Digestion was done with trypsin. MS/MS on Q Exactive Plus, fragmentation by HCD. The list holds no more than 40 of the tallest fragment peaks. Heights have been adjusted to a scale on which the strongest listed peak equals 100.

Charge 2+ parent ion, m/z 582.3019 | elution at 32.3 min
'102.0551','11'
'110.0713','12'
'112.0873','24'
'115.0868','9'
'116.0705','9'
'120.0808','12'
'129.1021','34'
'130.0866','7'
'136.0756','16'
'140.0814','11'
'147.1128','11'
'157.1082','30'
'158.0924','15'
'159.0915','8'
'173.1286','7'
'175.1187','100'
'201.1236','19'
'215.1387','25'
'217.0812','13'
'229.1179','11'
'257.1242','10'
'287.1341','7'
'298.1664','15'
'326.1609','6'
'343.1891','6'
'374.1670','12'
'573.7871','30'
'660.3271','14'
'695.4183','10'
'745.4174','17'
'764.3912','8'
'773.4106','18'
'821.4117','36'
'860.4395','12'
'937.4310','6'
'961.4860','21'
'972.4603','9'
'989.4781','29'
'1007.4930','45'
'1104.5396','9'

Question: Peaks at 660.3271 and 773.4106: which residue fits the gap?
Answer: Between the peaks lies a gap of 113.0835, matching leucine or isoleucine (L/I), for which the residue mass is 113.0841.

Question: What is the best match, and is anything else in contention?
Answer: RWGPYLSER, probability 0.99

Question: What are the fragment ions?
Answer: 102.0551: imm E; 112.0873: imm R-NH3; 136.0756: imm Y; 157.1082: y1-H2O; 158.0924: y1-NH3; 159.0915: imm W; 173.1286: internal LS-CO; 175.1187: y1; 201.1236: internal LS; 217.0812: internal SE; 287.1341: y2-NH3; 326.1609: b2-NH3; 343.1891: b2; 374.1670: y3-NH3; 573.7871: prec-NH3 2+; 660.3271: b5; 745.4174: a6; 764.3912: y6; 773.4106: b6; 821.4117: y7; 860.4395: b7; 961.4860: a8; 972.4603: b8-NH3; 989.4781: b8; 1007.4930: y8

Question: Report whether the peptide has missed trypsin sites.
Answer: Count: 1. Location: after R1.

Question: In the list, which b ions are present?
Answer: b2, b5, b6, b7 and b8.